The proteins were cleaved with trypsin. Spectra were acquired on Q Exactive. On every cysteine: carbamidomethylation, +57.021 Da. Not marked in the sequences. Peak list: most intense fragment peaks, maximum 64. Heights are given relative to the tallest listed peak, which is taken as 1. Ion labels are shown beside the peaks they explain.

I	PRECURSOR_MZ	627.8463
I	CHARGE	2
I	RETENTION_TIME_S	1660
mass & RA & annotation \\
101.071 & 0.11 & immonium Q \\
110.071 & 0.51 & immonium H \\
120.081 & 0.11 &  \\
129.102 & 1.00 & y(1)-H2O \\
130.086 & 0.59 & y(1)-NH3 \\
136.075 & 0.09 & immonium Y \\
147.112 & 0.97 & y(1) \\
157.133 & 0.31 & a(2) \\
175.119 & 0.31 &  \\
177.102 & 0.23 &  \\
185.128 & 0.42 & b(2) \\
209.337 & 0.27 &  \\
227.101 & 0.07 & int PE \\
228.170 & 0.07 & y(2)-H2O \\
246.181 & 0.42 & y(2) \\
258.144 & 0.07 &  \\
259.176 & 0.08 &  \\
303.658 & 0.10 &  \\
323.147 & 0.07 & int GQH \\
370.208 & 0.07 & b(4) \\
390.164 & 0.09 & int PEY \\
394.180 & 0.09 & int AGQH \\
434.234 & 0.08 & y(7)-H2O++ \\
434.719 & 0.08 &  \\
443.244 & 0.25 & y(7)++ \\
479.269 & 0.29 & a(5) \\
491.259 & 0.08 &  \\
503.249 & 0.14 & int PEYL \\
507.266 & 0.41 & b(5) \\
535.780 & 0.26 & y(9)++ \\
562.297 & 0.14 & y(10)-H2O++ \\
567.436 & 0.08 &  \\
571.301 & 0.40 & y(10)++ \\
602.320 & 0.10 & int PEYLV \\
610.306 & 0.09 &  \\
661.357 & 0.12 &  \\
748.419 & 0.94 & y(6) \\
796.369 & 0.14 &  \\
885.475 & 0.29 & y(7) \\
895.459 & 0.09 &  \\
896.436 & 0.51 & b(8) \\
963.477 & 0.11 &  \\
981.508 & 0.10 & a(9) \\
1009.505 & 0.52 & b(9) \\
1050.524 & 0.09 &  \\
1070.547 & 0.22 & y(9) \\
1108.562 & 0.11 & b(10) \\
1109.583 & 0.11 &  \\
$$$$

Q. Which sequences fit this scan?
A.
* LAGQHPEYLVK, probability 99%

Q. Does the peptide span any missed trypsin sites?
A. None were missed.